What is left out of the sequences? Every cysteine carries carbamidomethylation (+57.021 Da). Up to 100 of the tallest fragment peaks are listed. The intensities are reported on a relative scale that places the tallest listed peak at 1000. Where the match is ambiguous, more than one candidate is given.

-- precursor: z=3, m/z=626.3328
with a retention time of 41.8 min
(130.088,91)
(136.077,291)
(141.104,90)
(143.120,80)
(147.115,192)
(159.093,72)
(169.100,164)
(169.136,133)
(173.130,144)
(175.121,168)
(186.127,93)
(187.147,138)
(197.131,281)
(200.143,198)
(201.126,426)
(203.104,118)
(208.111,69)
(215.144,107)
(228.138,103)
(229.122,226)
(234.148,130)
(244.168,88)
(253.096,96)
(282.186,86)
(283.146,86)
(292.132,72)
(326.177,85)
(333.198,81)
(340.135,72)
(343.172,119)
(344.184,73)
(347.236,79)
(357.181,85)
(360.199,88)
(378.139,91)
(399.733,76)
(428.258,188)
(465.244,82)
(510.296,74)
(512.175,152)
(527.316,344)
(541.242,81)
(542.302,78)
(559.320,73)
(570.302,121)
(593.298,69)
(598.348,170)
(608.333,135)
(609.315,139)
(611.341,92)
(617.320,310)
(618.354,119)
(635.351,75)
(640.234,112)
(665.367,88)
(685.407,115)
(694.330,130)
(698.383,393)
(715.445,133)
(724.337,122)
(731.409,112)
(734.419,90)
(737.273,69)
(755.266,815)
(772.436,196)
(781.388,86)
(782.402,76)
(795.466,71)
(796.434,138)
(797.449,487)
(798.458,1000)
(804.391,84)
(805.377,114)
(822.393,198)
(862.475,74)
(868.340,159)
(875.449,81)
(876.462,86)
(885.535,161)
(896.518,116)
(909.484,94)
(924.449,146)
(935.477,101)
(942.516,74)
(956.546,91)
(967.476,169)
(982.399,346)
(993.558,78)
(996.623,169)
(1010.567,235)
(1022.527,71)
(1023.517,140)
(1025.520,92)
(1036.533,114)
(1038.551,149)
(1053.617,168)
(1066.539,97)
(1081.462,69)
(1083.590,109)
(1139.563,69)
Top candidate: AKPVYPGQTLQTEMWK (highly likely)
Elemental formula: C86H133N21O24S; Calculated mass: 1875.9553 Da; Error: +11.3 ppm; Share of listed intensity explained: 15%; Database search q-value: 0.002; Organism: Homo sapiens; Cleavage: one end was not made by the enzyme
Peaks accounted for: 147.115 is y(1); 333.198 is y(2); 694.330 is y(5); 822.393 is y(6); 935.477 is y(7); 1036.533 is y(8); 200.143 is b(2); 942.516 is b(9); 130.088 is y(1)-NH3; 804.391 is y(6)-H2O; 805.377 is y(6)-NH3; 782.402 is y(13)-NH3++; 542.302 is b(5)-NH3; 698.383 is b(13)-H2O++; 136.077 is imm. Y; 159.093 is imm. W

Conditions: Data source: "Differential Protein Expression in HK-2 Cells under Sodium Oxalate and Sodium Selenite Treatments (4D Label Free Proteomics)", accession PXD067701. The analysed material came from Homo sapiens. Conditions of this sample: strain: HK-2; material: cells. Digest: trypsin. The spectra come from Q Exactive, and fragmentation was by HCD.